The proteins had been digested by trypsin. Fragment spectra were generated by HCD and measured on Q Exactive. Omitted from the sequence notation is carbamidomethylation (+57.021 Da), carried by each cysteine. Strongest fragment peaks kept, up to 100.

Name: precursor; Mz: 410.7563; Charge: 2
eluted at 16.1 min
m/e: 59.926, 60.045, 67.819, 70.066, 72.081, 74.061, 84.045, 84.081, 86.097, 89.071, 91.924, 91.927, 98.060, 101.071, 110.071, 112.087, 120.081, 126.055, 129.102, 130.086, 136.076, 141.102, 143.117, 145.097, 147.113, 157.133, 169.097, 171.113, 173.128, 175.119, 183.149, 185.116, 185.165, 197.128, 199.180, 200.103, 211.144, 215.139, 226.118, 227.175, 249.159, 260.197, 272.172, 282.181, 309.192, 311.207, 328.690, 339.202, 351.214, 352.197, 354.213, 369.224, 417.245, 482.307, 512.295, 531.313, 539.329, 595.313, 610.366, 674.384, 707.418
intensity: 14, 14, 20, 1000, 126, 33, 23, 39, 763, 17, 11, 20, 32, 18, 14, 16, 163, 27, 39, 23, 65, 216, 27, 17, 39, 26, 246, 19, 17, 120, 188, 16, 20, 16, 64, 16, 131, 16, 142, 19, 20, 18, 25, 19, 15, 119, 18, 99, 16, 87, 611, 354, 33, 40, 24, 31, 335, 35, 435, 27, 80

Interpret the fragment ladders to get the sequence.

Precursor m/z 410.7563, charge 2+, neutral mass 819.498 Da.

With water plus a proton (19.018) as the starting point, the y ladder from the C-terminus reads:
y1 175.119: +156.101 = R
y2 272.172: +97.053 = P
y3 369.224: +97.052 = P
y4 482.307: +113.083 = L/I
y5 539.329: +57.022 = G
y6 610.366: +71.037 = A
y7 707.418: +97.052 = P
The whole peptide (MH+) lies 113.09 above the last y ion, matching L/I

b ladder (N-terminus first), start = proton (1.007):
b2 211.144: +210.137 = a gap, perhaps L/I + P
b3 282.181: +71.037 = A
b4 339.202: +57.021 = G

This spectrum was matched to LPAGLPPR, which has a computed mass of 819.497 Da. These steps cannot tell L from I.

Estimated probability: 0.99
Ion assignments:
| m/z | ion |
|---|---|
| 70.07 | imm(P) |
| 86.10 | imm(L/I) |
| 112.09 | imm(R-NH3) |
| 141.10 | int(PA-CO) |
| 143.12 | int(GL-CO) |
| 169.10 | int(PA) |
| 171.11 | int(GL) |
| 175.12 | y1 |
| 183.15 | a2 |
| 211.14 | b2 |
| 226.12 | int(PAG) |
| 272.17 | y2 |
| 282.18 | b3 |
| 311.21 | a4 |
| 339.20 | b4 |
| 351.21 | y3-H2O |
| 352.20 | y3-NH3 |
| 354.21 | y7^2 |
| 369.22 | y3 |
| 482.31 | y4 |
| 539.33 | y5 |
| 610.37 | y6 |
| 707.42 | y7 |